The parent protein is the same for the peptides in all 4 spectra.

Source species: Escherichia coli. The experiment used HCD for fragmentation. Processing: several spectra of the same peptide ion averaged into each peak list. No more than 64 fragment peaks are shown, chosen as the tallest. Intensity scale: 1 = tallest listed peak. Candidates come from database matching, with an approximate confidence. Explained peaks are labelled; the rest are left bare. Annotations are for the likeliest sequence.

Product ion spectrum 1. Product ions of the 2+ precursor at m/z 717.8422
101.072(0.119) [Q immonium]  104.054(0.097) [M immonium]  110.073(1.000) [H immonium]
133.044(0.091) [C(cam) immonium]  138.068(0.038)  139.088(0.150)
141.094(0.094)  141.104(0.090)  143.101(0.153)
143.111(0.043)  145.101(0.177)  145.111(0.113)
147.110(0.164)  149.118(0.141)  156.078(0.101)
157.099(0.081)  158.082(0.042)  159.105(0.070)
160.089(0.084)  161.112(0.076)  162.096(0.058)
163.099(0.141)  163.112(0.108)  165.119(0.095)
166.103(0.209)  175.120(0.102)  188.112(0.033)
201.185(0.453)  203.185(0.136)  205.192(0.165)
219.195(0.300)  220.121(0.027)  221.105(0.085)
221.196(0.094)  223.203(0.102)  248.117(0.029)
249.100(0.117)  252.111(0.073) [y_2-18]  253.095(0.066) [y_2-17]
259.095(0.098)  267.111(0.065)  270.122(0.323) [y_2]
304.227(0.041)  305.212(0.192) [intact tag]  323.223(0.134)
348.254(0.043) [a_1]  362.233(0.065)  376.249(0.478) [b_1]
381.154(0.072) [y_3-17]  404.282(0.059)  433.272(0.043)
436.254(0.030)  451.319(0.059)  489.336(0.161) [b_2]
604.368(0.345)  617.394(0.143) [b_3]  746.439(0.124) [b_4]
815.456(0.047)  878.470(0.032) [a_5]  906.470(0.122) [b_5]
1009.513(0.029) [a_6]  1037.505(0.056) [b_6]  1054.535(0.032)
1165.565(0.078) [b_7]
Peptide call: [+304.2054]-ALQEC[+57.0215]MQHN
Certainty: confident, 99%

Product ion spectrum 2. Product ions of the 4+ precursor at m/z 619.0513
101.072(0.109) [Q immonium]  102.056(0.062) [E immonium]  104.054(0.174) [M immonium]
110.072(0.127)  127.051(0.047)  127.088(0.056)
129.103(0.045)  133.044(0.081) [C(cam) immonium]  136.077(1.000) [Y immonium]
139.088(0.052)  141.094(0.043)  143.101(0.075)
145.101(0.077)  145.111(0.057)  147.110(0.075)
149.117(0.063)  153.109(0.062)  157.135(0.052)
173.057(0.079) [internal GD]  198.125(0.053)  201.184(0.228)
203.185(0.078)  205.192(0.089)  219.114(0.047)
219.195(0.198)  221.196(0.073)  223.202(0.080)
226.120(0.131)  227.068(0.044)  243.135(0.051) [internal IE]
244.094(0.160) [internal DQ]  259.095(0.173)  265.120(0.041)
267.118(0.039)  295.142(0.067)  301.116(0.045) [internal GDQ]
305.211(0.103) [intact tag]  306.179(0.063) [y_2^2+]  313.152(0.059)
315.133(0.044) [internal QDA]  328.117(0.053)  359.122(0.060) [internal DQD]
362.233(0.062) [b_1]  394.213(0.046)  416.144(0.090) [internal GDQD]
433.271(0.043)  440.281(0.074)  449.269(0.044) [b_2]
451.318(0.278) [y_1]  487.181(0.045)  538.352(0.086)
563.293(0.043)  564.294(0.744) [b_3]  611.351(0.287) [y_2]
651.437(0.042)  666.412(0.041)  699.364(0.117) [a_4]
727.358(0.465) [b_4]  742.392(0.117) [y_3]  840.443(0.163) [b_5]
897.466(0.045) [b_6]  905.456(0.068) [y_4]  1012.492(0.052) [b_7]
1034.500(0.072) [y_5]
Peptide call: [+304.2054]-GSDYIGDQDAIEYMC[+57.0215]K[+304.2054]
Certainty: confident, 99%

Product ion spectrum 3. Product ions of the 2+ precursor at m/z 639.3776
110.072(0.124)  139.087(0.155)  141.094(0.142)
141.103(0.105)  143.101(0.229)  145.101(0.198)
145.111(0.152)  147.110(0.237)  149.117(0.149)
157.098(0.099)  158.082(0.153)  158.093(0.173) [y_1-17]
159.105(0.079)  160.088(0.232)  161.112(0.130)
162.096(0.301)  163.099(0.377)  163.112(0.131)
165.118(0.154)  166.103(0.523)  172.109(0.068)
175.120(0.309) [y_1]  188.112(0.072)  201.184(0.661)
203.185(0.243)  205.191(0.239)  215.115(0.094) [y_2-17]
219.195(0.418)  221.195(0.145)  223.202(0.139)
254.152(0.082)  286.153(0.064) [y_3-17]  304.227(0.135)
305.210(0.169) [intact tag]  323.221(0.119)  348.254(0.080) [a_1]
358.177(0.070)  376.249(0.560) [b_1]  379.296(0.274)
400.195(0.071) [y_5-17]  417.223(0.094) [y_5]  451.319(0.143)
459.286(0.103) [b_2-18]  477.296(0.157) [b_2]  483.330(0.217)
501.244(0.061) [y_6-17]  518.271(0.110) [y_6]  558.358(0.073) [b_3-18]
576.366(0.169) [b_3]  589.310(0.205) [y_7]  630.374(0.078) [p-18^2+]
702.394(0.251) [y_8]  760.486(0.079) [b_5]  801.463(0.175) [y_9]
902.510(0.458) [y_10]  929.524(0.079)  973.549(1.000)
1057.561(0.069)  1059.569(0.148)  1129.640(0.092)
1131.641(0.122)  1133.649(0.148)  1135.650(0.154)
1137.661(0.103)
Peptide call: [+304.2054]-ATVLATGGAGR
Certainty: confident, 99%

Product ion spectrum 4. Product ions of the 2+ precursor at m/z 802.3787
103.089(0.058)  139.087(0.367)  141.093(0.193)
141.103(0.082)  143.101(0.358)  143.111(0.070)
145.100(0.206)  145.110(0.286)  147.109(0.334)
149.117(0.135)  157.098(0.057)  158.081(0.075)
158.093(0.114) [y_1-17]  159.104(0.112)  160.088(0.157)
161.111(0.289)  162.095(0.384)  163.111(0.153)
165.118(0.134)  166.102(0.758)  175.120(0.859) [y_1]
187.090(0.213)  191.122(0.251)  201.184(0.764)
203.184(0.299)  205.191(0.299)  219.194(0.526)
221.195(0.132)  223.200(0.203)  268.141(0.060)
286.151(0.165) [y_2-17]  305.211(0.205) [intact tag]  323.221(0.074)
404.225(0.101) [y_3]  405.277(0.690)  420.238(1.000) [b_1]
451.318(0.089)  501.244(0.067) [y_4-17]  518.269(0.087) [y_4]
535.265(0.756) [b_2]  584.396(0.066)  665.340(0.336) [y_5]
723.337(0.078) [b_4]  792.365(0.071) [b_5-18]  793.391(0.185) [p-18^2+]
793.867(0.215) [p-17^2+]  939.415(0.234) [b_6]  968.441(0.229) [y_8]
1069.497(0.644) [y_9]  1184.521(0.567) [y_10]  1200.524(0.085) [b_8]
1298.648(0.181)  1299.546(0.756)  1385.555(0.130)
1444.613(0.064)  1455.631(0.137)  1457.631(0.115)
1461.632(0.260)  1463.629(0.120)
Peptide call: [+304.2054]-DDTSSEFNTQR
Certainty: confident, 99%

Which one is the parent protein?
Succinate dehydrogenase flavoprotein subunit (sdhA, P0AC41).

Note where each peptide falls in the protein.
GSDYIGDQDAIEYMCK (75-90), ATVLATGGAGR (197-207), ALQECMQHN (462-470), DDTSSEFNTQR (500-510).

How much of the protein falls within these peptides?
That is 47 of 588 residues, so 8%.